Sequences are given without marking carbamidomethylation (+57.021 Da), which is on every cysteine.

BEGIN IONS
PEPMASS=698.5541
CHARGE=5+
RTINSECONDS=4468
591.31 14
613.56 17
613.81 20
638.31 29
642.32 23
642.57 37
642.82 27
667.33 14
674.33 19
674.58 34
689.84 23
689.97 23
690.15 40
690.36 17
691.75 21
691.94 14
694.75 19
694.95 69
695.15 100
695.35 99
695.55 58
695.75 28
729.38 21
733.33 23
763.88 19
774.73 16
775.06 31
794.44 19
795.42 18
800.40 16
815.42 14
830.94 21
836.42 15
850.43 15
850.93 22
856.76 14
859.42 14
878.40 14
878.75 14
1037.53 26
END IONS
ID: [Carbamyl]-QREFESRLADALQELRAQHEDQVEQYKK with an M+1 precursor
Confidence: very likely, 85%
Mods: carbamylation on the N-terminus; Matched intensity: 48%; Bonds covered: 7 of 27; Protein's organism: Homo sapiens
Interpreted peaks: 591.31 y14(3+), 638.31 b10(2+), 694.75 precursor-H2O(5+), 694.95 precursor-NH3(5+), 695.15 precursor-NH3(5+)+i, 695.35 precursor-NH3(5+)+2i, 695.55 precursor-NH3(5+)+3i, 733.33 b5, 774.73 b19(3+), 775.06 b19(3+)+i, 794.44 y6, 800.40 y20(3+), 1037.53 y8

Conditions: organism=Homo sapiens. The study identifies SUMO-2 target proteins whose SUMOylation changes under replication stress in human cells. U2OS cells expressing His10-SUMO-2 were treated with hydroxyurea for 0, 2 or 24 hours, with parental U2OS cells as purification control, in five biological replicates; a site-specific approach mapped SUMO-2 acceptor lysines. Sample conditions: strain: U2OS; treatment: untreated; time: 0 h; extract: His10-SUMO-2 conjugate purification (denaturing). Proteins were digested with trypsin. Fragment ions were generated by HCD.